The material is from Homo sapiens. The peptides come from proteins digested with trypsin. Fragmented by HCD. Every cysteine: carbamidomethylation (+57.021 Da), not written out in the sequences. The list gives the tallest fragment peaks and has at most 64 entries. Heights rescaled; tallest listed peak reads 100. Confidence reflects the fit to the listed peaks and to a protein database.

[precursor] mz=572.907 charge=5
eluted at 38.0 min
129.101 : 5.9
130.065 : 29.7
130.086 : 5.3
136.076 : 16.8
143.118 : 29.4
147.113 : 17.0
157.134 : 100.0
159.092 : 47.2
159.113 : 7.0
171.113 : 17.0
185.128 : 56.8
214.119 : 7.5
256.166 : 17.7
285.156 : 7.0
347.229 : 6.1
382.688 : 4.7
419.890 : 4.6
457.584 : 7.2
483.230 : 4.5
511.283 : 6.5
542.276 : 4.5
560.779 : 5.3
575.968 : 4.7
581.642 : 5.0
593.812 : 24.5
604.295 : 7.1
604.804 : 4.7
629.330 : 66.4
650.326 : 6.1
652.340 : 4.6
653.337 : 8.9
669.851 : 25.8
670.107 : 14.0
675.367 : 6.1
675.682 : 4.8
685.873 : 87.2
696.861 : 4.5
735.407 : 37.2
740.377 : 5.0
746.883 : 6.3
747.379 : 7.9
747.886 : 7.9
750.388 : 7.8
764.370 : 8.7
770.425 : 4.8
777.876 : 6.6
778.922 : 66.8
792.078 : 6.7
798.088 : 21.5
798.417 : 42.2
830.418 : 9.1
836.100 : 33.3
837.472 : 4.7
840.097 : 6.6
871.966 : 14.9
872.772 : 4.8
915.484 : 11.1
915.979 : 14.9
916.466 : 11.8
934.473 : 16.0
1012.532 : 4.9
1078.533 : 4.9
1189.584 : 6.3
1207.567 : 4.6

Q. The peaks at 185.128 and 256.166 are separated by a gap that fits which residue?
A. The gap is 71.038, which matches alanine (A), residue mass 71.037.

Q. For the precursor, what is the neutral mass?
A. Result 2859.499 Da; calc: (m/z − 1.00728) × 5.

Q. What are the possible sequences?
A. ALAVNPRDPPSWSVLAGHSRTVSDSIK [near certain, 99%]

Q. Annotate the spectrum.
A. {"y1-H2O": 129.101, "y1-NH3": 130.086, "int(AV-CO)": 143.118, "y1": 147.113, "a2": 157.134, "Imm-W": 159.092, "int(AV)": 171.113, "b2": 185.128, "int(VN)": 214.119, "b3": 256.166, "int(AVN)": 285.156, "y3": 347.229, "y12^3": 419.890, "y13^3": 457.584, "int(NPRD)": 483.230, "y16^3": 581.642, "y11^2": 593.812, "y12^2": 629.330, "int(PRDPPS)": 650.326, "y13^2": 685.873, "y14^2": 735.407, "y15^2": 778.922, "y22^3": 798.088, "y22^3 iso1": 798.417, "y23^3": 836.100, "y16^2": 871.966, "y17^2": 915.484, "y17^2 iso1": 915.979, "y19^2": 1012.532}

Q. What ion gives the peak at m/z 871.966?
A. mz=871.966; ion=y16^2; description=the last 16 residues (WSVLAGHSRTVSDSIK), charge 2+